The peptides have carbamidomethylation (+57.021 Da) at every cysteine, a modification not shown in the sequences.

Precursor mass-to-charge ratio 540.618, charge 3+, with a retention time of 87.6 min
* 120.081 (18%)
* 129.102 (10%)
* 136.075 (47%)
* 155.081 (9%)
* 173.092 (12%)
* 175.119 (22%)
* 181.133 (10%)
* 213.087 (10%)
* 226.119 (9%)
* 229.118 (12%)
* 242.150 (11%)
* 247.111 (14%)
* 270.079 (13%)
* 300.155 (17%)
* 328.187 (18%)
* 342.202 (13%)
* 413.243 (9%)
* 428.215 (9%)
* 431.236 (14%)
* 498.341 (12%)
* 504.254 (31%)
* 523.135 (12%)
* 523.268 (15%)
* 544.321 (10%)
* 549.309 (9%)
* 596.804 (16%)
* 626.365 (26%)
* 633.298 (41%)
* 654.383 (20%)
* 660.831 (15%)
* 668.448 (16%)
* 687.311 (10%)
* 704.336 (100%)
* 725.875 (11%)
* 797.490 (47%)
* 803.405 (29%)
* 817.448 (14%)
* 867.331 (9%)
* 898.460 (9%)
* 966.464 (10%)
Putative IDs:
1) IQIDALYVAENSQR, probability 0.99
PTMs: none
Calculated mass: 1618.8315 Da
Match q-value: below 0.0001
Order not fixed by the main ion series: I1-Q2, I3-L6, N11-Q13
Annotated peaks:
| m/z | ion |
|---|---|
| 136.075 | immonium Y |
| 175.119 | y1 |
| 229.118 | int. ID |
| 242.150 | b2 |
| 413.243 | int. IDAL |
| 504.254 | y4 |
| 633.298 | y5 |
| 654.383 | b6 |
| 687.311 | y6-17 |
| 704.336 | y6 |
| 803.405 | y7 |
| 817.448 | b7 |
| 966.464 | y8 |
Another precursor seems to contribute: EAVGAFFDTHIAANR [z=3] - b3 300.155, b5 428.215, y4 431.236, y5 544.321

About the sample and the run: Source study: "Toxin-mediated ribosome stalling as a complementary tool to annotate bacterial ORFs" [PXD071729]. The sample comes from Mycobacterium tuberculosis H37Rv. Enzyme used for proteolysis: trypsin. Tandem mass spectra were obtained on Orbitrap Eclipse.